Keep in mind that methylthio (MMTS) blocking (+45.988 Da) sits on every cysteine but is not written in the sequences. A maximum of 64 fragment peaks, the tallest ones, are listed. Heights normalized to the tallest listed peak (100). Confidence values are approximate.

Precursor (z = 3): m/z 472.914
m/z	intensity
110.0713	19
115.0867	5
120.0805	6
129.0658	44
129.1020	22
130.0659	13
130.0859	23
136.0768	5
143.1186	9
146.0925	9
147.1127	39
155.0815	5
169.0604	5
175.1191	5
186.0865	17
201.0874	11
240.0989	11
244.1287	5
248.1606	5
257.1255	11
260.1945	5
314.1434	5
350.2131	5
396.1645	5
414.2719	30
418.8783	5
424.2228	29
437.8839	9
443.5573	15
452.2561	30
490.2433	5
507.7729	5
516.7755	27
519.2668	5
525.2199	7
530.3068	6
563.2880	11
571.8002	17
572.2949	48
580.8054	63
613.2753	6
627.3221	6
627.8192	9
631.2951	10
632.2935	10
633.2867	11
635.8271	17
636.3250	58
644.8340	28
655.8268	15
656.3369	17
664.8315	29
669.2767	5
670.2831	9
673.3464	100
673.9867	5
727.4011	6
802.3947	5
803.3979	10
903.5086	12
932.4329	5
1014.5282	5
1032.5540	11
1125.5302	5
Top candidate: AGQQEGFREPGLK, confident, 99%
Modifications: none; Calculated mass: 1415.7157 Da; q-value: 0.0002; Residues whose order the peaks leave open: G6-F7, R8-E9, P10-G11
What each peak is:
F immonium: 120.0805
b2: 129.0658
y1-H2O: 129.1020
y1-NH3: 130.0859
y1: 147.1127
int. PG: 155.0815
int. GQ: 186.0865
b3-NH3: 240.0989
b3: 257.1255
y2: 260.1945
int. GQQ: 314.1434
y6^2+: 350.2131
y4: 414.2719
y8^2+: 452.2561
int. EGFR: 490.2433
y9-H2O^2+: 507.7729
y9^2+: 516.7755
y10-H2O^2+: 571.8002
y10-NH3^2+: 572.2949
y10^2+: 580.8054
y11-H2O^2+: 635.8271
y11-NH3^2+: 636.3250
y11^2+: 644.8340
y12-NH3^2+: 664.8315
y12^2+: 673.3464
y8: 903.5086
y9-H2O: 1014.5282
y9: 1032.5540

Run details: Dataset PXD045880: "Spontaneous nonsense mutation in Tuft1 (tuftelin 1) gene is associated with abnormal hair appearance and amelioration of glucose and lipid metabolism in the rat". Organism: Rattus norvegicus. Sample conditions: strain: BXH6 recombinant inbred; material: liver; genotype: wild type. Proteolysis was carried out with trypsin. Instrument: Orbitrap Exploris 480; fragmentation: HCD.